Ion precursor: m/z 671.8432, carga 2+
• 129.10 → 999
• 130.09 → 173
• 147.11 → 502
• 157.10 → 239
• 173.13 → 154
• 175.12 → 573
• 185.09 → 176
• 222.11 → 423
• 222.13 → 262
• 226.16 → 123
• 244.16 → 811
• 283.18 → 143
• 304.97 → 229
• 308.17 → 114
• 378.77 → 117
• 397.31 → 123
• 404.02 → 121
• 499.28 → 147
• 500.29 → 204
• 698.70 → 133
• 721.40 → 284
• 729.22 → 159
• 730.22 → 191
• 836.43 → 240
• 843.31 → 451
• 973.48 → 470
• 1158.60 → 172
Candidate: SPGKHDGVNYIR (confidence 90%)
Monoisotopic mass: 1341.6789 Da
Precursor mass error: -5.3 ppm
Matched intensity: 30%
Bonds covered: 5 of 11
Organism: Mus musculus
Observed mass: 1341.672 Da
Stretches of unproven order: S1-P2, G3-K4, G7-I11
Peaks accounted for: 175.12 -> y1, 721.40 -> y6, 836.43 -> y7, 973.48 -> y8, 1158.60 -> y10, 185.09 -> b2, 157.10 -> a2, 283.18 -> int. PGK

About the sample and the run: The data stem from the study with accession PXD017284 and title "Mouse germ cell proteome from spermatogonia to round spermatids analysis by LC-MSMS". Species sampled: Mus musculus. Sample details: material: male germ cells; fraction: fraction 2. Enzymatic digestion was performed using trypsin. For these measurements the instrument was Q Exactive HF and fragmentation was done by HCD.